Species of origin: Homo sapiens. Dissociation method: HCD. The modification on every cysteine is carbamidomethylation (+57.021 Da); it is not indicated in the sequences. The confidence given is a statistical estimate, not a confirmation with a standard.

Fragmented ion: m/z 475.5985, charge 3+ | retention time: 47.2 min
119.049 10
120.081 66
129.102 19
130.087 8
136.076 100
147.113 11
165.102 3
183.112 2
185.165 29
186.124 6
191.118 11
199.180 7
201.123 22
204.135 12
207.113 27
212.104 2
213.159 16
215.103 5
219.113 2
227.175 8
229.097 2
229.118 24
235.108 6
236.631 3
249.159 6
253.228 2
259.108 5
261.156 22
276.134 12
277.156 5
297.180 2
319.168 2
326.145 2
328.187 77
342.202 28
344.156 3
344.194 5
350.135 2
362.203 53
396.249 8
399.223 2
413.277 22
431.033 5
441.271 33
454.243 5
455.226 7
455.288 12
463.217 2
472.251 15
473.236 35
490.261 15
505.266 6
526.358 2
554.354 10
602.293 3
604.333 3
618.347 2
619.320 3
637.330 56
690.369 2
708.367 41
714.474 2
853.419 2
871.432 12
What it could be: {"IVDLIYAFQTGGK": "secure, 99%"}
Modifications: none
Formula: C67H105N15O19
Theoretical neutral mass: 1423.7711 Da
Mass error: +1.8 ppm
From protein: Ribosomal protein S6 kinase beta-1 (RPS6KB1, P23443)
Protein positions: 155-167
Residues the ladder does not order: I1-V2
What each peak is:
imm F 120.081
y1-H2O 129.102
y1-NH3 130.087
imm Y 136.076
y1 147.113
a2 185.165
y2-H2O 186.124
int(AF-CO) 191.118
int(LI-CO) 199.180
int(DL-CO) 201.123
y2 204.135
int(YA-CO) 207.113
b2 213.159
int(VD) 215.103
int(AF) 219.113
int(LI) 227.175
int(DL) 229.118
int(YA) 235.108
y5-H2O 2+ 236.631
int(IY-CO) 249.159
y3 261.156
int(FQ) 276.134
int(IY) 277.156
y6 2+ 319.168
b3 328.187
int(DLI) 342.202
int(QTGG) 344.156
y4-H2O 344.194
y4 362.203
a4 413.277
b4 441.271
y5-H2O 472.251
y5-NH3 473.236
y5 490.261
int(DLIY) 505.266
a5 526.358
b5 554.354
y6-H2O 619.320
y6 637.330
y7 708.367
y8-H2O 853.419
y8 871.432